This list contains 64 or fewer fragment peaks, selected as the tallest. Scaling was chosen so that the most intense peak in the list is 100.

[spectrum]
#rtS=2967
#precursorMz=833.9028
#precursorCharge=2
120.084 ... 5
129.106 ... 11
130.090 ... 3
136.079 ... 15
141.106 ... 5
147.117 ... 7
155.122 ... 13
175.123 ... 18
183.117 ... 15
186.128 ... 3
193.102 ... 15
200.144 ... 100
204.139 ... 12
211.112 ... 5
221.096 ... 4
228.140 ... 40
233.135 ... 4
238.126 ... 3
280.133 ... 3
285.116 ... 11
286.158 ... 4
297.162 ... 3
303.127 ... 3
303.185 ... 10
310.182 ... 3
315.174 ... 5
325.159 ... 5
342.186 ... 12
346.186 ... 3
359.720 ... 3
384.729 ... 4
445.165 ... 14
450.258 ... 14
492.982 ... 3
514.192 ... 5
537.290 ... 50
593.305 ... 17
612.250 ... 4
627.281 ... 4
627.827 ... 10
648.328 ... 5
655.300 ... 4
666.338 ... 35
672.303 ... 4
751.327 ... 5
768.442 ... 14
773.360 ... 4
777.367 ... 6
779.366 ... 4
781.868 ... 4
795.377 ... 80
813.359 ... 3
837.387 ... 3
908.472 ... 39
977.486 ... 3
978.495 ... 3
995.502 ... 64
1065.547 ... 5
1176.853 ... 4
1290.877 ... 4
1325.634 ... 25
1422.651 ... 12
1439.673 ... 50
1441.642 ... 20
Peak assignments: y6 (795.377) | b5 (672.303) | y6-H2O (777.367) | y8-H2O (977.486) | b5-NH3 (655.300) | y8-H2O M+1 (978.495)
Peptide candidates:
1. [Acetyl]-KNINC[Carbamidomethyl]SIEESFQR (0.45)
2. YAEMAREWRAAQGK (0.20)

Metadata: Species of origin: Homo sapiens. Digestion enzyme: trypsin. Peptides were fragmented with HCD.